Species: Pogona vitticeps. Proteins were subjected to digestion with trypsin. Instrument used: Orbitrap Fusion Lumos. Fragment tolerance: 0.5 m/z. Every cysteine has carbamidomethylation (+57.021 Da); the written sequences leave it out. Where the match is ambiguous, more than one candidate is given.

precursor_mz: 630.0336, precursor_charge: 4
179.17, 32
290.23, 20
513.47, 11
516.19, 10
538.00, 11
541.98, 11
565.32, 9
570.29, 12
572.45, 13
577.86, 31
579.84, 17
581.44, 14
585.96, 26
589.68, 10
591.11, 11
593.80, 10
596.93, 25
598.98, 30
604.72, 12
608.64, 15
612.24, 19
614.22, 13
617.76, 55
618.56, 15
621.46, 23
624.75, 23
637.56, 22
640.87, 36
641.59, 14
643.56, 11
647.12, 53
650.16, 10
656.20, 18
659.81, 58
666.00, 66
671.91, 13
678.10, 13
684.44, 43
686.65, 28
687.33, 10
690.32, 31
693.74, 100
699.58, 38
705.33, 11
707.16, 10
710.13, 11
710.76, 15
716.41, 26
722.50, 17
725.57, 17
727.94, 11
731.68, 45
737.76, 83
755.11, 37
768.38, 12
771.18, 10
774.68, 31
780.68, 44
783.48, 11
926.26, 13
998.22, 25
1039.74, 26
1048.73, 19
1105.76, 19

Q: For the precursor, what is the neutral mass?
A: 2516.105 Da [(m/z − 1.00728) × 4].

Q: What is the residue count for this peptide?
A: The peptide has 25 residues.

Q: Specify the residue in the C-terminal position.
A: That is cysteine (C).

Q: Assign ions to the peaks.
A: 737.76 b23+++ | 666.00 b21+++ | 780.68 b24+++ | 699.58 b22+++ | 755.11 b13++ | 179.17 y1 | 686.65 b12++ | 998.22 b21++ | 1048.73 b22++ | 1105.76 b23++ | 926.26 b19++ | 783.48 b14++ | 707.16 y7-NH3 | 650.16 y6-NH3

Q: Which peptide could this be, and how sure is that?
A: TDRRNEQTGLLSHGGGGGGSGTNEC
How sure: secure

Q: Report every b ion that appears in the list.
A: b12, b13, b14, b19, b21, b22, b23 and b24.

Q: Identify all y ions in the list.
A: y1.

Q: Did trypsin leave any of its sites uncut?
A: 2 altogether: after R3 and R4.

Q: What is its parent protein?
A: Basal cell adhesion molecule (BCAM, A0ABM5ETE6), residues 609 to 633.